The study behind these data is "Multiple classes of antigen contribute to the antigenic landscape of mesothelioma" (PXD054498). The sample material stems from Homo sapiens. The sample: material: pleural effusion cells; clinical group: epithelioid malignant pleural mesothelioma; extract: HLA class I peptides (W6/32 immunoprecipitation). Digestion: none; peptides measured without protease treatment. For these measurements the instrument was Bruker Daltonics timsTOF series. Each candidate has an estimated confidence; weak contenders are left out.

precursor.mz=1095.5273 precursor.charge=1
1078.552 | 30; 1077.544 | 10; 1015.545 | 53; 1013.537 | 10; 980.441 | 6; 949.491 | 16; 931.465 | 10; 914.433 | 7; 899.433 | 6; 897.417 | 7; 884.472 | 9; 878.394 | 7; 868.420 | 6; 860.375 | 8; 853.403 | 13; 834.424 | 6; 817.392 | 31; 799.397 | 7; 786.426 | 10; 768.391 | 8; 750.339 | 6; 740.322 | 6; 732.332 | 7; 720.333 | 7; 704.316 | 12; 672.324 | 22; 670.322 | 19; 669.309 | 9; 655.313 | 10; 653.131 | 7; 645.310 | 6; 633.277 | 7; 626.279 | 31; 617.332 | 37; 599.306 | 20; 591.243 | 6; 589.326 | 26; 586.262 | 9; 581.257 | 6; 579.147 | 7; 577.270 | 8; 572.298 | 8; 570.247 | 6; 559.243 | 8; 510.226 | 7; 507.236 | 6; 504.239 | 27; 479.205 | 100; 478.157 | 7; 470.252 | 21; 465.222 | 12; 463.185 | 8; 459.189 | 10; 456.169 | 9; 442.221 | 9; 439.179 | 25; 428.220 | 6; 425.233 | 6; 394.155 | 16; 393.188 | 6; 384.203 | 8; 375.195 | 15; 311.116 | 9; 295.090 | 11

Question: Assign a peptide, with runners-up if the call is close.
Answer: IEINFPAEY
Posterior probability: 99%

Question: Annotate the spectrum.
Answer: {"479.21": "y4", "617.33": "b5", "626.28": "y5", "504.24": "int. EINF", "589.33": "a5", "470.25": "b4", "599.31": "b5-H2O", "375.20": "int. INF", "853.40": "y7", "1077.54": "precursor-H2O", "311.12": "y2", "768.39": "b7-NH3", "914.43": "b8", "897.42": "b8-NH3", "740.32": "y6"}

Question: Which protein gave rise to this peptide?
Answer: Ubiquitin-conjugating enzyme E2 L3 (UBE2L3, P68036), residues 53 to 61; the same sequence is also encoded elsewhere (other genes: 1).